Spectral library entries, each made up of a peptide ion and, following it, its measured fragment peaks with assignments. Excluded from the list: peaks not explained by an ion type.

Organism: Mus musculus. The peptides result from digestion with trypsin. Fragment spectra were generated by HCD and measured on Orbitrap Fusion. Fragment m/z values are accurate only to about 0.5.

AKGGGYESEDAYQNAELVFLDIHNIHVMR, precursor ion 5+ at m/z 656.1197
[
120.19 / 19 = immonium F
129.07 / 38 = b3(2+)
136.05 / 100 = immonium Y
157.03 / 19 = y1-18
200.10 / 10 = b2
306.29 / 14 = y2
314.15 / 9 = b4
332.07 / 11 = b7(2+)
510.46 / 25 = y8(2+)
534.34 / 12 = b6
542.26 / 16 = y4
624.52 / 31 = y10(2+)
697.73 / 47 = y11(2+)
747.52 / 37 = y12(2+)
750.39 / 15 = b8
769.31 / 43 = y6
803.92 / 33 = y13(2+)
868.53 / 17 = y14(2+)
904.12 / 19 = y15(2+)
906.53 / 23 = y7
994.39 / 12 = b10
1019.63 / 12 = y8
1065.54 / 14 = b11
1072.37 / 10 = b20(2+)
1134.65 / 19 = y9
1135.61 / 7 = y9 isotope
1247.71 / 8 = y10
1394.72 / 9 = y11
]
ID confidence: confident, 99%

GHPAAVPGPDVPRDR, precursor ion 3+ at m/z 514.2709
[
167.13 / 14 = a2
175.18 / 7 = y1
178.12 / 15 = b2-17
195.14 / 51 = b2
321.81 / 7 = y5(2+)
449.91 / 12 = y13(3+)
504.85 / 20 = y9(2+)
508.47 / 10 = parent-18(3+)
590.01 / 6 = y11(2+)
642.41 / 7 = y5
665.08 / 4 = y13-18(2+)
674.06 / 100 = y13(2+)
990.47 / 2 = y9-18
991.49 / 3 = y9-17
992.49 / 1 = y9-17 isotope
1008.48 / 8 = y9
1009.45 / 4 = y9 isotope
]
ID confidence: confident, 99%

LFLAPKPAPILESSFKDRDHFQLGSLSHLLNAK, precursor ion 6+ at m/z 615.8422
[
120.21 / 26 = immonium F
129.13 / 57 = y1-18
233.20 / 100 = a2
261.20 / 51 = b2
332.22 / 12 = y3
348.37 / 9 = y6(2+)
374.25 / 9 = b3
391.88 / 7 = y7(2+)
445.30 / 11 = y4 or b4
558.36 / 15 = y5
800.96 / 38 = y21(3+)
844.18 / 43 = y22(3+)
881.79 / 41 = y23(3+)
918.97 / 10 = y16(2+) or b17-18(2+)
951.62 / 33 = y25(3+)
975.21 / 9 = y26(3+)
1007.82 / 43 = y27(3+)
1039.61 / 10 = y10
1040.53 / 4 = y10 isotope
1152.64 / 6 = y11
1153.64 / 4 = y11 isotope
1265.20 / 3 = y22(2+)
]
ID confidence: confident, 98%

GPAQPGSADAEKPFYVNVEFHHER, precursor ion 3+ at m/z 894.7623
[
127.05 / 5 = a2
155.11 / 7 = b2
175.16 / 3 = y1
208.18 / 3 = b3-18
226.13 / 10 = b3
326.15 / 4 = a4
337.22 / 3 = b4-17
354.13 / 25 = b4
355.18 / 5 = b4 isotope
725.32 / 3 = y5
777.18 / 10 = y20(3+)
787.57 / 3 = y12(2+)
814.05 / 11 = y21-18(3+) or y21-17(3+)
951.75 / 7 = y15(2+)
964.42 / 3 = b11-17
1067.54 / 4 = y8
1116.70 / 7 = y19(2+)
1165.26 / 100 = y20(2+)
1264.76 / 3 = y22(2+)
1573.71 / 4 = y12
1574.68 / 2 = y12 isotope
]
ID confidence: confident, 99%